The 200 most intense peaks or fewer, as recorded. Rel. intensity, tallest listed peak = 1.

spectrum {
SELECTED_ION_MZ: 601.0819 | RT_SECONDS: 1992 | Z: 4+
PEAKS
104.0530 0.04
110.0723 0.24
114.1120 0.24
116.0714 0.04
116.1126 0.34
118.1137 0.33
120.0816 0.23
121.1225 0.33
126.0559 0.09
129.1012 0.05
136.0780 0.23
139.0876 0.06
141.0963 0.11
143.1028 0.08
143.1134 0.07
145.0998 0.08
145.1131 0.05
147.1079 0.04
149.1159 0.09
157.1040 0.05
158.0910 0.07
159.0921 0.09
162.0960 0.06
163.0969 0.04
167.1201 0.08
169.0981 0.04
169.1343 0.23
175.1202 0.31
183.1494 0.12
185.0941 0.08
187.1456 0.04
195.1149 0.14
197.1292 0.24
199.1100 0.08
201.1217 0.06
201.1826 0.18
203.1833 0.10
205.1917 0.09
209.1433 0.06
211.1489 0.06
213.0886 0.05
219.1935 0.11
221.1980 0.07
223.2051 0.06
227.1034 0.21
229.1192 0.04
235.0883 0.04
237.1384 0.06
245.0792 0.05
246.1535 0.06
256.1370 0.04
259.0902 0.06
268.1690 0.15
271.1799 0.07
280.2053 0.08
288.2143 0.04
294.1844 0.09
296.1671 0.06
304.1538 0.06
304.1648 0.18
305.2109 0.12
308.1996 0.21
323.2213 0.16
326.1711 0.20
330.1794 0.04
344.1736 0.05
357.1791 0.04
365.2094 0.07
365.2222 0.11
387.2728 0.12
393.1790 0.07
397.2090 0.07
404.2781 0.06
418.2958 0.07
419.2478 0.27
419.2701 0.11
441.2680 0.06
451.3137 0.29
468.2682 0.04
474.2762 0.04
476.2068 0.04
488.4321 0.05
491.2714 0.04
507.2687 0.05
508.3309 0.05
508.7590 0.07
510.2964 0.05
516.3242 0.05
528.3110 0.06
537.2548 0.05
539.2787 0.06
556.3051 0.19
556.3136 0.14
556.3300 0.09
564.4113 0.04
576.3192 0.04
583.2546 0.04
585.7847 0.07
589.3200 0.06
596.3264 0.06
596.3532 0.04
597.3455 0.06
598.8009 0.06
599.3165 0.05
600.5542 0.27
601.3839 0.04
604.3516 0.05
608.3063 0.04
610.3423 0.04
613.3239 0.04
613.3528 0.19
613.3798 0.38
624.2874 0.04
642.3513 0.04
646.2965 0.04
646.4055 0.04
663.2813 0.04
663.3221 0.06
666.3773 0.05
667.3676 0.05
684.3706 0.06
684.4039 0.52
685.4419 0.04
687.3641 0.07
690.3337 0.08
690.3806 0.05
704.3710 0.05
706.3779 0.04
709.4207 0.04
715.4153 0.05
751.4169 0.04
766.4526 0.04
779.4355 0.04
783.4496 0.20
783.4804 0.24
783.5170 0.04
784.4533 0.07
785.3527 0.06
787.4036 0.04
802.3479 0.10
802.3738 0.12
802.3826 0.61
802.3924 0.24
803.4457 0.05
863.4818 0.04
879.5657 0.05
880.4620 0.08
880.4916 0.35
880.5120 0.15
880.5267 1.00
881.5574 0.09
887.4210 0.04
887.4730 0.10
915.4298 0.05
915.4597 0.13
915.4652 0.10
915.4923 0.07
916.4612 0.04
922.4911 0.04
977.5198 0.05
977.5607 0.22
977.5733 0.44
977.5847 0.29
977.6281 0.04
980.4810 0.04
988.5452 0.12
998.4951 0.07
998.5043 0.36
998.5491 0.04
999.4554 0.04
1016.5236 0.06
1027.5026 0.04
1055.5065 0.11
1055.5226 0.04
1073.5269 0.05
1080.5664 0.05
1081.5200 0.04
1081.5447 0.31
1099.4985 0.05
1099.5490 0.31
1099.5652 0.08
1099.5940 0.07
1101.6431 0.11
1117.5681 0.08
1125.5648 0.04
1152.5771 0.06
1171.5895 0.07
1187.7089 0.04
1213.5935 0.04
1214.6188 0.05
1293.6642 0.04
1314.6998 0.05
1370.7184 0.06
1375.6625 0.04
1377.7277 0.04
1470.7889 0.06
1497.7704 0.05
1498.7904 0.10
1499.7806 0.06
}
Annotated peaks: 175.1202 y1 | 387.2728 y3 | 516.3242 y4 | 613.3798 y5 | 684.4039 y6 | 783.4804 y7 | 880.5267 y8 | 977.5733 y9 | 1187.7089 y11 | 419.2478 b1 | 556.3136 b2 | 687.3641 b3 | 802.3826 b4 | 915.4652 b5 | 1016.5236 b6 | 508.7590 b6++ | 1117.5681 b7 | 1214.6188 b8 | 158.0910 y1-NH3 | 271.1799 y2-NH3 | 667.3676 y6-NH3 | 766.4526 y7-NH3 | 539.2787 b2-NH3 | 785.3527 b4-NH3 | 393.1790 b4-NH3++ | 998.5043 b6-H2O | 1099.5490 b7-H2O | 598.8009 b8-H2O++ | 1293.6642 b9-H2O | 704.3710 b10-NH3++ | 528.3110 a2 | 887.4730 a5 | 308.1996 int PPL | 326.1711 int PEV | 397.2090 int TTPP | 104.0530 imm. M | 110.0723 imm. H | 305.2109 tag ion | 114.1120 tag reporter | 116.1126 tag reporter | 118.1137 tag reporter | 121.1225 tag reporter | 916.4612 b5 13C
Suggested sequence: [iTRAQ8plex]-NHMDITTPPLPPVAPEVLR
Chance of being right: 0.99
Calculated mass: 2400.3142 Da; Cleavages seen: 16 of 18; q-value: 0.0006; From protein: Family with sequence similarity 120A (FAM120A, A0ABI7WZ86); Protein positions: 536-554; Species: Felis catus; Observed mass: 2400.298 Da; Residues the ladder does not order: P9-L10, V17-L18

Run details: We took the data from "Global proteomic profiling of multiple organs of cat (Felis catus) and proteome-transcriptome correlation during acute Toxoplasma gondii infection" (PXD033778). Sample organism: Felis catus. Sample conditions: time: 7 days post-infection. Digestion: trypsin. The instrument used was TripleTOF 5600.